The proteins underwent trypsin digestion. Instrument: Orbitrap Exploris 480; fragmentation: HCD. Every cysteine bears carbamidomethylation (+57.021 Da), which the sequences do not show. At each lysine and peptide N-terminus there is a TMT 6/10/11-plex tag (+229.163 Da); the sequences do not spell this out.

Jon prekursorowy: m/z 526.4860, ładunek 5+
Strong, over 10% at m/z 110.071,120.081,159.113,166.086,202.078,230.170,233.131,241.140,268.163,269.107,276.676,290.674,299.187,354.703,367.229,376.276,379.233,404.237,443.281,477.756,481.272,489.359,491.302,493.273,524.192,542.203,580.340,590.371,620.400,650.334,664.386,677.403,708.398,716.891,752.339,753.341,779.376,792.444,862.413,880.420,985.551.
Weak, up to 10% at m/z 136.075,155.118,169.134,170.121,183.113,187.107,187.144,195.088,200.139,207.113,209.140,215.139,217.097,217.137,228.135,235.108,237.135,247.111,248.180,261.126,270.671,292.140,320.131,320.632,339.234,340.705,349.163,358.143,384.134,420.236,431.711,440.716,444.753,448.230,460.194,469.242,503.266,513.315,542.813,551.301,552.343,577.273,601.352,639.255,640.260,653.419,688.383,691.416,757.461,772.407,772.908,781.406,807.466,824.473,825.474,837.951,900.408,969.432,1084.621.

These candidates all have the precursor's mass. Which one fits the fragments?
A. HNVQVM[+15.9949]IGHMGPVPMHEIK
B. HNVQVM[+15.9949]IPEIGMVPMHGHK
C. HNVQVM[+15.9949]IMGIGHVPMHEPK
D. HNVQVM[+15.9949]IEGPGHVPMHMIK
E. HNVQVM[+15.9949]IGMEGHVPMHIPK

Answer: D (HNVQVM[+15.9949]IEGPGHVPMHMIK). The counts of b and y ions that match are 14 for A, 13 for B, 13 for C, 23 for D and 13 for E.

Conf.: 99%
Annotated peaks: 110.071 (imm(H)); 195.088 (GH internal); 200.139 (VQ-CO internal); 209.140 (HV-CO internal); 228.135 (VQ internal); 230.170 (whole tag); 233.131 (M[+15.9949]I-CO internal); 237.135 (HV internal); 241.140 (b2++); 247.111 (VM[+15.9949] internal); 261.126 (M[+15.9949]I internal); 269.107 (MH internal); 290.674 (b3++); 292.140 (PGH internal); 339.234 (a1); 349.163 (GPGH internal); 354.703 (b4++); 367.229 (b1); 376.276 (y1); 379.233 (y4++); 404.237 (b5++); 444.753 (y5++); 469.242 (b6-NH3++); 477.756 (b6++); 481.272 (b2); 489.359 (y2); 542.813 (y7++); 552.343 (a3); 580.340 (b3); 620.400 (y3); 688.383 (y10++); 708.398 (b4); 716.891 (y11++); 757.461 (y4); 772.407 (y12-H2O++); 772.908 (y12-H2O++ isotope); 781.406 (y12++); 807.466 (b5); 837.951 (y13++); 985.551 (y6); 1084.621 (y7)